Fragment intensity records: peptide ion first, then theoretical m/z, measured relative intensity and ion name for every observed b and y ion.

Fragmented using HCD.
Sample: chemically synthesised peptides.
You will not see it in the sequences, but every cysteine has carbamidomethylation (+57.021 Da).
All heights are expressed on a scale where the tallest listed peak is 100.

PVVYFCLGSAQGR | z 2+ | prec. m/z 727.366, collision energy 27
175.1190,2 "y1"
197.1284,85 "b2"
232.1404,7 "y2"
296.1969,67 "b3"
360.1990,8 "y3"
459.2602,24 "b4"
498.2400,5 "y9(2+)"
518.2681,10 "y5"
575.2896,46 "y6"
579.7717,3 "y10(2+)"
606.3286,12 "b5"
629.3058,6 "y11(2+)"
678.8401,1 "y12(2+)"
688.3737,28 "y7"
766.3593,7 "b6"
848.4043,61 "y8"
879.4433,5 "b7"
936.4648,2 "b8"
995.4727,75 "y9"
1023.4968,1 "b9"
1158.5360,100 "y10"
1222.5925,1 "b11"
1257.6045,72 "y11"
1356.6729,7 "y12"

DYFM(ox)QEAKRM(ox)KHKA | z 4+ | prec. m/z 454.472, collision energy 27
218.1499,2 "y2"
279.0975,7 "b2"
329.1956,1 "y8(3+)"
414.8960,1 "y10(3+)"
463.9078,18 "y11(3+)"
493.2898,2 "y8(2+)"
512.9307,100 "y12(3+)"
557.8111,2 "y9(2+)"
567.2851,4 "y13(3+)"
621.8404,7 "y10(2+)"
695.3581,3 "y11(2+)"

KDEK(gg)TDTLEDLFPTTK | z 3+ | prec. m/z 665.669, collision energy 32
147.1128,5 "y1"
244.1292,4 "b2"
248.1605,13 "y2"
349.2082,6 "y3"
358.6823,1 "b5(2+)"
373.1718,4 "b3"
416.1958,3 "b6(2+)"
446.2609,100 "y4"
466.7196,9 "b7(2+)"
523.2617,4 "b8(2+)"
587.7830,3 "b9(2+)"
593.3293,37 "y5"
615.3097,6 "b4"
645.2964,7 "b10(2+)"
701.8384,1 "b11(2+)"
706.4134,16 "y6"
716.3574,6 "b5"
775.3727,1 "b12(2+)"
821.4404,40 "y7"
831.3843,12 "b6"
932.4319,27 "b7"
950.4829,40 "y8"
1045.5160,9 "b8"
1063.5670,6 "y9"
1164.6146,1 "y10"
1174.5586,1 "b9"
1279.6416,1 "y11"
1289.5856,4 "b10"
1402.6697,1 "b11"